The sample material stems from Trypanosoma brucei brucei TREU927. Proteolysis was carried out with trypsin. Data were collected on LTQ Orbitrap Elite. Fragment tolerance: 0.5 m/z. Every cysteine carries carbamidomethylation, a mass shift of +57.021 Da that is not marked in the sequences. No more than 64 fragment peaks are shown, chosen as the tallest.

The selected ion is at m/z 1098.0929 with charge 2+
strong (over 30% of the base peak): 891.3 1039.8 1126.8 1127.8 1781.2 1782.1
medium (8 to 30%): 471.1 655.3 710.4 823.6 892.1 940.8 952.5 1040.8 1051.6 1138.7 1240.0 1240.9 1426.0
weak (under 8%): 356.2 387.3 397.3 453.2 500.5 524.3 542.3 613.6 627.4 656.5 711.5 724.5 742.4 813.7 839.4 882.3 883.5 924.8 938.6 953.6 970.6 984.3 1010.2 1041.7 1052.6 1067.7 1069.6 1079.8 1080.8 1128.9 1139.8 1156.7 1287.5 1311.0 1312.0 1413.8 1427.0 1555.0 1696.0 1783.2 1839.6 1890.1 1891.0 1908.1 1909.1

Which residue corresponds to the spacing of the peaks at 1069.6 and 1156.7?
Subtraction gives 87.1, which matches the residue mass of serine (S) (87.0).

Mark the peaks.
500.5 = y4; 613.6 = y5 +I; 813.7 = y7 +SL; 1039.8 = y9 +PE; 1126.8 = y10 +S; 1240.0 = y11 +I; 1311.0 = y12 +A; 1426.0 = y13 +D; 1555.0 = y14 +E; 1781.2 = y16 +PE; 891.3 = y16²⁺; 940.8 = y17²⁺ +V; 984.3 = y18²⁺ +S; 1069.6 = b10; 1156.7 = b11 +S; 1696.0 = b16; 1908.1 = b18 +LV; 924.8 = y8-H2O; 397.3 = b4-H2O; 938.6 = b9-H2O; 1051.6 = b10-H2O; 1138.7 = b11-H2O; 1890.1 = b18-H2O; 1040.8 = y9+i; 1127.8 = y10+i; 1139.8 = b11-H2O+i; 1240.9 = y11+i; 1427.0 = y13+i; 1782.1 = y16+i; 1891.0 = b18-H2O+i; 1909.1 = b18+i

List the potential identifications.
EVSVPEEDAISPESLILVLR (0.99)

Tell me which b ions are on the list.
b10, b11, b16 and b18.

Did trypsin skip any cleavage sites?
Zero.